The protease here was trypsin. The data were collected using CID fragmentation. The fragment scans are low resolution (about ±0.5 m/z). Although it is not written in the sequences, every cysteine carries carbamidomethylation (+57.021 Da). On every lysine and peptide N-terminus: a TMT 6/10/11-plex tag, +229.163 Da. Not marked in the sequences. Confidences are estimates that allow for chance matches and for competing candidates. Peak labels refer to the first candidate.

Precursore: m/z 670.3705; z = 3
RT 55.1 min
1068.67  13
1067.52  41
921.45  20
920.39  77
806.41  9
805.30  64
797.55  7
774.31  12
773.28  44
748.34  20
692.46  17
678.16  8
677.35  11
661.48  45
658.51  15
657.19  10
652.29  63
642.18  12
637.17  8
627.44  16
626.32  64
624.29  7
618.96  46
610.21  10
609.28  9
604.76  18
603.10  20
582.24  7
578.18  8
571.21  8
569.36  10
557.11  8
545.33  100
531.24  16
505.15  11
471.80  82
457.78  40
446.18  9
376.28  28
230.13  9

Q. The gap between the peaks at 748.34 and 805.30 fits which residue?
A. Difference 56.96, in line with glycine (G) (residue mass 57.02).

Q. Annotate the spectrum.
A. y(5) 626.32, y(6) 773.28, y(7) 920.39, y(8) 1067.52, y(9) 2+ 603.10, b(3) 578.18, b(4) 677.35, b(5) 748.34, b(6) 805.30, b(7) 2+ 471.80, b(8) 2+ 545.33, b(9) 2+ 618.96, b(10) 2+ 692.46, b(12) 2+ 797.55, y(5)-NH3 609.28, b(9)-NH3 2+ or b(9)-H2O 2+ 610.21, y(5) 13C 627.44, y(6) 13C 774.31, b(6) 13C 806.41, y(7) 13C 921.45, y(8) 13C 1068.67

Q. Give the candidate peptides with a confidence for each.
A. FNSVAGHFFFPLLQR - 99%

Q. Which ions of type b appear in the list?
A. b3, b4, b5, b6, b7, b8, b9, b10 and b12.

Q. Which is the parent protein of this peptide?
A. Telomere length regulation protein TEL2 homolog (TELO2, Q9Y4R8), residues 692 to 706.